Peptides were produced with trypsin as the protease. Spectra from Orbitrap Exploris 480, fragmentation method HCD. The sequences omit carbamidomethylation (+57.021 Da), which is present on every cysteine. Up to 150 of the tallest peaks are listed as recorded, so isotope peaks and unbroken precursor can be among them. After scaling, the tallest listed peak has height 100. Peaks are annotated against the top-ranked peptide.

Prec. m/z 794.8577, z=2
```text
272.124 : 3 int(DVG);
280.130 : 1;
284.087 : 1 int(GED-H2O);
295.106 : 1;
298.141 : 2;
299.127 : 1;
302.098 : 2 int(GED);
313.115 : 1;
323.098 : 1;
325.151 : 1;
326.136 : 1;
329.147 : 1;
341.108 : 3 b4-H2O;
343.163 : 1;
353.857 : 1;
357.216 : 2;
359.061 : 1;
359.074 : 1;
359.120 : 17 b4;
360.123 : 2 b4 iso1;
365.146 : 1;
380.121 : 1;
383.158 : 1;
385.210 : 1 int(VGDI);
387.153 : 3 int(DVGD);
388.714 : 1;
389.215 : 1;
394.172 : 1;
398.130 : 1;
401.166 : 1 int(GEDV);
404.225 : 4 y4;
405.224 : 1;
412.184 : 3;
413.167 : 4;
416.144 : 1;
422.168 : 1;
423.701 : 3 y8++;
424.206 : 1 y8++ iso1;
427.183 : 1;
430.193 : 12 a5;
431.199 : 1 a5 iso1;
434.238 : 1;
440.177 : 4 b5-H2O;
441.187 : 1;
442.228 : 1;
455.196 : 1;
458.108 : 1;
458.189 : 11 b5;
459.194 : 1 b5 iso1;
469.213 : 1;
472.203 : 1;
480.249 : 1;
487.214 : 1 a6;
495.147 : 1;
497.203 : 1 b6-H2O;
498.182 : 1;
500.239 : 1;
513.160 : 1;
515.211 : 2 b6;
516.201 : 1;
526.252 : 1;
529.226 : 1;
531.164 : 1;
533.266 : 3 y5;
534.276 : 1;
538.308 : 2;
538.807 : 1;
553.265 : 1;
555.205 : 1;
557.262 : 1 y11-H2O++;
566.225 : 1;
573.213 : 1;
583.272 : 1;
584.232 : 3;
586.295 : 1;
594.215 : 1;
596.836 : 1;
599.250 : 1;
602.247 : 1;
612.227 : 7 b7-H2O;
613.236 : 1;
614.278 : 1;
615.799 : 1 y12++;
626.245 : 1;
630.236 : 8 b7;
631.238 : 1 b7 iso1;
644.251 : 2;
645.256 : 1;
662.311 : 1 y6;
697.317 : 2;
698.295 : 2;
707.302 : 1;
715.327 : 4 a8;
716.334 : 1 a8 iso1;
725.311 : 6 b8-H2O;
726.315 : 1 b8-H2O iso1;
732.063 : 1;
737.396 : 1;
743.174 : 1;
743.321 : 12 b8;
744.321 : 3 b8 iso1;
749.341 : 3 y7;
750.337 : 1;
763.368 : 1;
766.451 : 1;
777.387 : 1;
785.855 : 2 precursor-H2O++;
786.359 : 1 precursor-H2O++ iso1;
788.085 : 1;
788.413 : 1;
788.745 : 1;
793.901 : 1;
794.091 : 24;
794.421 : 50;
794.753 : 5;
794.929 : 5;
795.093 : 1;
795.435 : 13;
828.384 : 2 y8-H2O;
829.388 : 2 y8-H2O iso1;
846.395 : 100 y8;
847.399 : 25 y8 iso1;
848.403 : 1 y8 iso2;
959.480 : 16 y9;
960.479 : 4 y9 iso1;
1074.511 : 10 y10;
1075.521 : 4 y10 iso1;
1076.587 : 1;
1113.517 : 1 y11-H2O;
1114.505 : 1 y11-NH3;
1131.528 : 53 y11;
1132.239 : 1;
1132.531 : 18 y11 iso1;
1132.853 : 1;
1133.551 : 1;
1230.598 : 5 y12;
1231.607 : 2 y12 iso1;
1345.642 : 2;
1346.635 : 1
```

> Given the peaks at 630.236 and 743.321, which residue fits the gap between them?
A residue mass of 113.084, that of leucine or isoleucine (L/I), matches the observed gap of 113.085.

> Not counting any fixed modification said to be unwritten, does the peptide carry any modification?
Negative.

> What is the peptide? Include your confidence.
GGEDVGDIPSEEGTAR (very high, 99%)